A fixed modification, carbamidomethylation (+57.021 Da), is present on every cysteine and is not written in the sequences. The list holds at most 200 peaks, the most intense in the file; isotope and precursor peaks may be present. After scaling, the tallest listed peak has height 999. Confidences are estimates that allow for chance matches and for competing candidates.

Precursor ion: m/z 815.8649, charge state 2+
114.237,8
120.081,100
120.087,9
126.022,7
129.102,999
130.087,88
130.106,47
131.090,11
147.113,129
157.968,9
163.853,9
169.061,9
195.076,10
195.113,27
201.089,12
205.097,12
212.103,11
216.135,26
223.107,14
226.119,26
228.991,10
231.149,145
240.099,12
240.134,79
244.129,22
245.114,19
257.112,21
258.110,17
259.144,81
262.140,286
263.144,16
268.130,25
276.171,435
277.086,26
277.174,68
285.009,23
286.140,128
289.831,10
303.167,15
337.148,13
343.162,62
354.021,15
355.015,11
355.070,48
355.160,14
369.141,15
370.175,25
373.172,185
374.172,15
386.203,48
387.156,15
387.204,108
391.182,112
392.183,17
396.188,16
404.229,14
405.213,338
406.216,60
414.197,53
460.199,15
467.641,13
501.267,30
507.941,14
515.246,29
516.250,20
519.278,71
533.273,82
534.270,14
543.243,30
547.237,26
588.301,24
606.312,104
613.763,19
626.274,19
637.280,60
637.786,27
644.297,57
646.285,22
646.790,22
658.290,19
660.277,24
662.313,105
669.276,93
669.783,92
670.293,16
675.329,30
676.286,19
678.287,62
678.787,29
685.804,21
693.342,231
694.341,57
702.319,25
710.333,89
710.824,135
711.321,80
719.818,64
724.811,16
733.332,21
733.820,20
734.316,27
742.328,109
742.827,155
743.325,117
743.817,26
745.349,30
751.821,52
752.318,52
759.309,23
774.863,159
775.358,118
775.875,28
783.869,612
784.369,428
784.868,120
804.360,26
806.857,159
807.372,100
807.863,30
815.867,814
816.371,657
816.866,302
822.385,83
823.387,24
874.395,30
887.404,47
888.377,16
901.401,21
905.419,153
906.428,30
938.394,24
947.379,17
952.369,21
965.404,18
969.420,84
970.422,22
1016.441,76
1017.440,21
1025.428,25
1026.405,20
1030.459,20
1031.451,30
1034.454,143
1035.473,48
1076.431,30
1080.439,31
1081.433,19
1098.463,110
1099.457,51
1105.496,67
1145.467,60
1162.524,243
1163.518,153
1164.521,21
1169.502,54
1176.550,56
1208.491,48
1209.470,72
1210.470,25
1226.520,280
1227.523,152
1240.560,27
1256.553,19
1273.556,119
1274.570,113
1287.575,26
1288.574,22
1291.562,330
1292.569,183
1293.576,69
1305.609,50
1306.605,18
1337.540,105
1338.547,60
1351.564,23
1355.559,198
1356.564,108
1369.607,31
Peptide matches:
* FKEGAEM[Oxidation]ESSKEDK - confident
Monoisotopic mass: 1629.7192 Da
From protein: Nucleotide exchange factor SIL1 (SIL1, Q9H173)
Location: 138-151
Protein's organism: Homo sapiens
Measured neutral mass: 1629.715 Da
Order not shown by the fragments: none
Matched peaks:
129.102  y1-H2O
815.867  precursor(2+)
816.371  precursor(2+) iso1
783.869  precursor-CH4SO(2+)
276.171  b2
784.369  precursor-CH4SO(2+) iso1
405.213  b3
1291.562  y12-CH4SO
816.866  precursor(2+) iso2
262.140  y2
1226.520  y11
1162.524  y11-CH4SO
693.342  y6
1355.559  y12
373.172  y3-H2O
1292.569  y12-CH4SO iso1
806.857  precursor-H2O(2+)
742.827  y13(2+) iso1
1163.518  y11-CH4SO iso1
905.419  y8-CH4SO
1227.523  y11 iso1
147.113  y1
784.868  precursor-CH4SO(2+) iso2
743.325  y13(2+) iso2
391.182  y3
1098.463  y9
742.328  y13(2+)
387.204  b3-H2O
1356.564  y12 iso1
662.313  b6
606.312  y5
120.081  imm. F
669.276  y12-H2O(2+)
669.783  y12-H2O(2+) iso1
710.333  y13-CH4SO(2+)
130.087  y1-NH3
969.420  y8
822.385  y7
533.273  b5
259.144  b2-NH3
519.278  y4
1293.576  y12-CH4SO iso2
277.174  b2 iso1
1105.496  y10-CH4SO
678.287  y12(2+)
406.216  b3 iso1
694.341  y6 iso1
1176.550  b11-CH4SO
1169.502  y10
1099.457  y9 iso1
386.203  internal KEGA
130.106  y1-H2O iso1
1369.607  b12
745.349  b7-CH4SO
874.395  b8-CH4SO
675.329  y6-H2O
906.428  y8-CH4SO iso1
501.267  y4-H2O
678.787  y12(2+) iso1
1240.560  b11
277.086  internal EM[Oxidation]
216.135  internal SK
1025.428  b9
938.394  b8
823.387  y7 iso1
588.301  y5-H2O
970.422  y8 iso1
244.129  y2-H2O
646.285  y12-CH4SO(2+)
646.790  y12-CH4SO(2+) iso1
1164.521  y11-CH4SO iso2
733.332  y13-H2O(2+)
245.114  y2-NH3
613.763  y11(2+)
392.183  y3 iso1
258.110  internal EGA
263.144  y2 iso1
374.172  y3-H2O iso1
303.167  internal SSK
201.089  internal AE
240.099  internal EGA-H2O
131.090  y1-NH3 iso1

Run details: This sample is of Homo sapiens origin. Peptides were produced with trypsin as the protease. Fragmentation technique: HCD.